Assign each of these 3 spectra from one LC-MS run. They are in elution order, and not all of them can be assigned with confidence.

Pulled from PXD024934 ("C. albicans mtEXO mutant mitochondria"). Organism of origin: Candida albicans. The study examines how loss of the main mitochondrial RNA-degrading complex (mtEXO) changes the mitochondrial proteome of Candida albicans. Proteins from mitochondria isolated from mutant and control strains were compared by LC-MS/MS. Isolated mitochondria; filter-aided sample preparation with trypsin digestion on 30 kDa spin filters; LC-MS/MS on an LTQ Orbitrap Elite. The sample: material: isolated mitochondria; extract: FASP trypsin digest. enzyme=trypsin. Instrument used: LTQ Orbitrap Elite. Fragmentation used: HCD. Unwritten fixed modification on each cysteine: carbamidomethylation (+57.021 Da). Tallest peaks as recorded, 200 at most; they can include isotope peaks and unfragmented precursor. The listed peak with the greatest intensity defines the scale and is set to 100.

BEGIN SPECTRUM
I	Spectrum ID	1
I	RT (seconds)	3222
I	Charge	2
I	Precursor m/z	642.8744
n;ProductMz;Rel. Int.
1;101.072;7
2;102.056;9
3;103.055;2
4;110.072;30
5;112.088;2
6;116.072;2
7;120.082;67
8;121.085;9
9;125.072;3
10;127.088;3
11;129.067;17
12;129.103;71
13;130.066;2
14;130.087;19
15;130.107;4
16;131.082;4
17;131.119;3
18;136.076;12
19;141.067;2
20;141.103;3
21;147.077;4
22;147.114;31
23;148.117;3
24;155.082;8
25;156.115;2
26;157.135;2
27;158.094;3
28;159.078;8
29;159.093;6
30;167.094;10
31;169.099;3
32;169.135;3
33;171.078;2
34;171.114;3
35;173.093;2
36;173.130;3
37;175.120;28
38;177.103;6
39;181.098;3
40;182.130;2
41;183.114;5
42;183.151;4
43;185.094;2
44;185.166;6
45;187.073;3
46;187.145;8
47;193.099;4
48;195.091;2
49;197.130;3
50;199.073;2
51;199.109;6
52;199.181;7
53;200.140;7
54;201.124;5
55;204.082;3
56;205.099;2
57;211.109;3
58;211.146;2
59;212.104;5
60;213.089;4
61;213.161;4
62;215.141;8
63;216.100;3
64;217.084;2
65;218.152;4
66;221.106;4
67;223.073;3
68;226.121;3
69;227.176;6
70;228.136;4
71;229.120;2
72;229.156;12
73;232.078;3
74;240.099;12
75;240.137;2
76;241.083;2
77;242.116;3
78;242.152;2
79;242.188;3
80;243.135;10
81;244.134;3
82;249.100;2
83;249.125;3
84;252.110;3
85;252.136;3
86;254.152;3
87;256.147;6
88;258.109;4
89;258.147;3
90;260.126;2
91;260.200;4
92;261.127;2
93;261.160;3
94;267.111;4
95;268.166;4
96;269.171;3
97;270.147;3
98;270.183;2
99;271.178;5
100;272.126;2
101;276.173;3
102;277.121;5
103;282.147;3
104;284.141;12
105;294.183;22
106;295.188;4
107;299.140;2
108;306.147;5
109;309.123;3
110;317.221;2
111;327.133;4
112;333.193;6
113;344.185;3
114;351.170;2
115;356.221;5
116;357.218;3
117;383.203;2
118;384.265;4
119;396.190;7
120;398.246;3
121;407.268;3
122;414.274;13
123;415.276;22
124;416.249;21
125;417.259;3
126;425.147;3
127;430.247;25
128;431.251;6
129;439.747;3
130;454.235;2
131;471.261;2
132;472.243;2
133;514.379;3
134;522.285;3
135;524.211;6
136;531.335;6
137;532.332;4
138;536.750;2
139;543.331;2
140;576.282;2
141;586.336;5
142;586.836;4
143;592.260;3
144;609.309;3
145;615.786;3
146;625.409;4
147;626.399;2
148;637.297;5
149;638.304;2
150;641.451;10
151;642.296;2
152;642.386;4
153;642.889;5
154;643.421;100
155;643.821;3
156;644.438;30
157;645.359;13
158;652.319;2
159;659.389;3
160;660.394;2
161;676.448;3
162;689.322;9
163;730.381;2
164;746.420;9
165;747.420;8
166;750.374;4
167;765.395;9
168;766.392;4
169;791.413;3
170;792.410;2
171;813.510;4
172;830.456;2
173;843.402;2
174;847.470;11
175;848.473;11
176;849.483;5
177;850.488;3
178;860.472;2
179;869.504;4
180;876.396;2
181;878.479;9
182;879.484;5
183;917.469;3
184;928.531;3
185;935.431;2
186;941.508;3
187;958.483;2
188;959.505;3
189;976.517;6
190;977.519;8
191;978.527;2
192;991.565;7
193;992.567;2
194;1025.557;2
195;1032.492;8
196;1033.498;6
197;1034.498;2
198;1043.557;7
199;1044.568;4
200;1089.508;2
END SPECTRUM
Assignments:
147.114 y1 +K
294.183 y2 +F
407.268 y3 +I
676.448 y6 +GVI
813.510 y7 +H
928.531 y8 +D
1043.557 y9 +D
522.285 y9²⁺
586.336 y10²⁺ +K
242.188 b2 +LK
357.218 b3 +D
472.243 b4 +D
609.309 b5 +H
765.395 b7 +GV
383.203 b7²⁺
878.479 b8 +I
439.747 b8²⁺
991.565 b9 +I
129.103 y1-H2O
130.087 y1-NH3
276.173 y2-H2O
1025.557 y9-H2O
454.235 b4-H2O
860.472 b8-H2O
850.488 a8
270.183 internal-GVI
425.147 internal-DDHG
110.072 immonium H
120.082 immonium F
121.085 immonium F iso1
130.107 y1-H2O iso1
148.117 y1 iso1
295.188 y2 iso1
586.836 y10²⁺ iso1
766.392 b7 iso1
879.484 b8 iso1
992.567 b9 iso1
1044.568 y9 iso1
Ranked matches:
#1 LKDDHGVIIFK | leaning

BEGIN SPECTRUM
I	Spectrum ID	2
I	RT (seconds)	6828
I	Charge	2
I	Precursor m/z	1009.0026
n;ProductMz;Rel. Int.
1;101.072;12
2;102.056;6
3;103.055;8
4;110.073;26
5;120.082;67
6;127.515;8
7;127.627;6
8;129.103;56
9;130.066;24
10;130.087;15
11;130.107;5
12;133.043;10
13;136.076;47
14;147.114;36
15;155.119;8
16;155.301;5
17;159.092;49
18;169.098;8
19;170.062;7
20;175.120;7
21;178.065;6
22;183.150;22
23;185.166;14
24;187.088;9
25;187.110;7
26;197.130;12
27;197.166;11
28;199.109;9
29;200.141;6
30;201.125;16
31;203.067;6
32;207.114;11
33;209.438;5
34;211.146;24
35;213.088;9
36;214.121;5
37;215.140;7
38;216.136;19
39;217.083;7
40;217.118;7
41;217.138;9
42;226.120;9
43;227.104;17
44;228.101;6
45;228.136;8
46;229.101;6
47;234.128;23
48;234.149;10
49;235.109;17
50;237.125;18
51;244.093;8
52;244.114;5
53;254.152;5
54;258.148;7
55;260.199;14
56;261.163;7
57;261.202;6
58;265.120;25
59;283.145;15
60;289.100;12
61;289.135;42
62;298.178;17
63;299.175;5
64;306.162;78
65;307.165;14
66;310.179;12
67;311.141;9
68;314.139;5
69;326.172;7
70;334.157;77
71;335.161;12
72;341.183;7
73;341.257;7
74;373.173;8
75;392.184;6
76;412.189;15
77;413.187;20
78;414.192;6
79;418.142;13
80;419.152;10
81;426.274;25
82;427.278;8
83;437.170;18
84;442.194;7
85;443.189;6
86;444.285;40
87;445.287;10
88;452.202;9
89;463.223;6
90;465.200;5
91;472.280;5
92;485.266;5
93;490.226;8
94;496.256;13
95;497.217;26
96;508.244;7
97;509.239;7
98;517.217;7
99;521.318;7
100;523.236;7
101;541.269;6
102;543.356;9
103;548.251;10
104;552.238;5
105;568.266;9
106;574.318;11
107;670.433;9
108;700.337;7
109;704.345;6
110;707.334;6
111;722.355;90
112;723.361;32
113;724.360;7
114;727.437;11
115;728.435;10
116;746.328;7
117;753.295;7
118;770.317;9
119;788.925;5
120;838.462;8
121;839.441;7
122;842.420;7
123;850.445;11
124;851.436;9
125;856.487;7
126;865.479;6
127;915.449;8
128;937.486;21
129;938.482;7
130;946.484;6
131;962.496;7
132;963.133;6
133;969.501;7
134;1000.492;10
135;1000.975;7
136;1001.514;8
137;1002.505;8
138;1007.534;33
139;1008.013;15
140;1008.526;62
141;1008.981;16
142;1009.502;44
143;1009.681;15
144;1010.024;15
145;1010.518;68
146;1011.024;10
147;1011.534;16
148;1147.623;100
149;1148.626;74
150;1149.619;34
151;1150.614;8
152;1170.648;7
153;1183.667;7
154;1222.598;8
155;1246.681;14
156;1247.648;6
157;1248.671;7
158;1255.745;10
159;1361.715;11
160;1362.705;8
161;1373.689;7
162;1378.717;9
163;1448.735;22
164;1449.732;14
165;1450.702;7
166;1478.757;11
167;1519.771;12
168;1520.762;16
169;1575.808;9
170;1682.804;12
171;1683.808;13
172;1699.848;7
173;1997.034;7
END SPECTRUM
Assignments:
147.114 y1 +K
310.179 y2 +Y
496.256 y3 +W
722.355 y5 +PE
850.445 y6 +K
937.486 y7 +S
1147.623 y9 +PI
574.318 y9²⁺
1246.681 y10 +V
1361.715 y11 +D
1448.735 y12 +S
1519.771 y13 +A
915.449 y15²⁺ +FY
334.157 b2 +WF
497.217 b3 +Y
568.266 b4 +A
770.317 b6 +SD
1520.762 b13
129.103 y1-H2O
130.087 y1-NH3
704.345 y5-H2O
1373.689 b12-H2O
306.162 a2
183.150 internal-PI-CO
197.130 internal-VP
199.109 internal-PE-CO
201.125 internal-IS
203.067 internal-SD
207.114 internal-YA-CO
211.146 internal-PI
216.136 internal-SK
227.104 internal-PE
235.109 internal-YA
283.145 internal-FY-CO
298.178 internal-PIS
311.141 internal-FY
373.173 internal-ASDV
413.187 internal-PEW
426.274 internal-PISK
437.170 internal-YASD
102.056 immonium E
120.082 immonium F
136.076 immonium Y
159.092 immonium W
130.107 y1-H2O iso1
307.165 a2 iso1
335.161 b2 iso1
414.192 internal-PEW iso1
427.278 internal-PISK iso1
723.361 y5 iso1
724.360 y5 iso2
938.482 y7 iso1
1148.626 y9 iso1
1449.732 y12 iso1
Ranked matches:
#1 WFYASDVPISKPEWYK with an M+1 precursor | confident
Modified residues: none; Monoisotopic mass: 2014.9829 Da; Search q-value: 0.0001; Protein match: Carboxylic ester hydrolase (CAALFM_C203140CA, A0A1D8PGT1)

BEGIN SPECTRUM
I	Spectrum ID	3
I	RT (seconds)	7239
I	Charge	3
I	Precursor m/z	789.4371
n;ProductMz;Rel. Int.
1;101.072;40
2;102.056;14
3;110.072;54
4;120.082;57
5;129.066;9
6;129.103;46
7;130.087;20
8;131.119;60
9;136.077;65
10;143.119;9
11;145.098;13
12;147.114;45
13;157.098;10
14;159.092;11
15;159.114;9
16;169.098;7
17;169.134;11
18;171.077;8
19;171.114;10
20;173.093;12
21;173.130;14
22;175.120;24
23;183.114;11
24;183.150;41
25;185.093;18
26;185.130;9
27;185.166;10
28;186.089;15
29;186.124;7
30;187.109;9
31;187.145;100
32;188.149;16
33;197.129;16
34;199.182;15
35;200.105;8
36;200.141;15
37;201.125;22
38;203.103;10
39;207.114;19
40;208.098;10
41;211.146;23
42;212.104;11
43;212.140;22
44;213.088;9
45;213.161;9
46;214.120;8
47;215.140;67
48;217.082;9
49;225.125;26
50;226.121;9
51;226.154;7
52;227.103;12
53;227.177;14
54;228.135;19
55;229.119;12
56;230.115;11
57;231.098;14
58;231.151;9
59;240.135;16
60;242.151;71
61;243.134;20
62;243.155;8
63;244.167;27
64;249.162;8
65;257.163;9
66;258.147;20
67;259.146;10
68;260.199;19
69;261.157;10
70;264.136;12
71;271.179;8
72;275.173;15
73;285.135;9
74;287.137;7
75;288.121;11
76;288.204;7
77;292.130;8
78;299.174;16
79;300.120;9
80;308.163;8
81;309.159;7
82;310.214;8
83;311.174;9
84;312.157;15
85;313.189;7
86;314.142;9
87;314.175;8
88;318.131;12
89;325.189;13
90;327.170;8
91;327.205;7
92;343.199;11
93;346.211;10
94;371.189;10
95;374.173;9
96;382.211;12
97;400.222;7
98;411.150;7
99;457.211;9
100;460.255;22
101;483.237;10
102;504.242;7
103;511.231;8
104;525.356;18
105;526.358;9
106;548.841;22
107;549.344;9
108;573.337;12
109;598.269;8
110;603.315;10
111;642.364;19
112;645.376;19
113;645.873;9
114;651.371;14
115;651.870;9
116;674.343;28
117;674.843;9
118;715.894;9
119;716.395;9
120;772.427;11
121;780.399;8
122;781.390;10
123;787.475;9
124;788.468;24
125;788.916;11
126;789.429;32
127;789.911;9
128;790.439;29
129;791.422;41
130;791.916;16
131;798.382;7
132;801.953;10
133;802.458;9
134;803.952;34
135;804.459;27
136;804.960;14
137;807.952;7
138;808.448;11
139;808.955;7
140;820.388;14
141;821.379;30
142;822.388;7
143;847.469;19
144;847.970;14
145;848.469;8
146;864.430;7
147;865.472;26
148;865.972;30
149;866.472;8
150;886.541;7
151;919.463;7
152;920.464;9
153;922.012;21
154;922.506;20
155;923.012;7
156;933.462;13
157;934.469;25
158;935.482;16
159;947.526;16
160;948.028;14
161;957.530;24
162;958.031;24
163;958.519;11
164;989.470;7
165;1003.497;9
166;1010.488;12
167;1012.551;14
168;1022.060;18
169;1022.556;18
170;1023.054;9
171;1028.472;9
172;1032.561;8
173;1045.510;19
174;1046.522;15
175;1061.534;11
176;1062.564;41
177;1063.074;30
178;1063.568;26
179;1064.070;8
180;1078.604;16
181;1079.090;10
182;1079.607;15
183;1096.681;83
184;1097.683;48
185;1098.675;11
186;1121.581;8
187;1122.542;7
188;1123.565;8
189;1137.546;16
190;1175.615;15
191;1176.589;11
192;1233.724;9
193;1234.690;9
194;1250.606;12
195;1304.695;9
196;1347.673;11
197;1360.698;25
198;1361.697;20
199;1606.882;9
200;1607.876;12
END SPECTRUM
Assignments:
147.114 y1 +K
275.173 y2 +Q
346.211 y3 +A
460.255 y4 +N
573.337 y5 +I
787.475 y7 +TL
886.541 y8 +V
1096.681 y10 +PI
548.841 y10²⁺
1233.724 y11 +H
1606.882 y14 +PEF
803.952 y14²⁺
847.469 y15²⁺ +S
947.526 y17²⁺ +SL
1062.564 y19²⁺ +TE
242.151 b2 +IQ
343.199 b3 +T
129.103 y1-H2O
130.087 y1-NH3
257.163 y2-H2O
258.147 y2-NH3
225.125 b2-NH3
325.189 b3-H2O
781.390 b14-NH3²⁺
299.174 internal-INA
300.120 internal-TES-H2O
310.214 internal-PIV
318.131 internal-TES
374.173 internal-PEF
511.231 internal-PEFH
101.072 immonium Q
102.056 immonium E
110.072 immonium H
120.082 immonium F
243.155 b2 iso1
549.344 y10²⁺ iso1
804.459 y14²⁺ iso1
804.960 y14²⁺ iso2
847.970 y15²⁺ iso1
848.469 y15²⁺ iso2
948.028 y17²⁺ iso1
1063.074 y19²⁺ iso1
1063.568 y19²⁺ iso2
1064.070 y19²⁺ iso3
1097.683 y10 iso1
1607.876 y14 iso1
Ranked matches:
#1 IQTESLSPEFHPIVTLINAQK with an M+1 precursor | confident
Modified residues: none; Monoisotopic mass: 2364.2689 Da; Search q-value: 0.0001; Protein match: Skg3/CAF120-like PH-like domain-containing protein (CAALFM_C203020CA, Q5A0L2)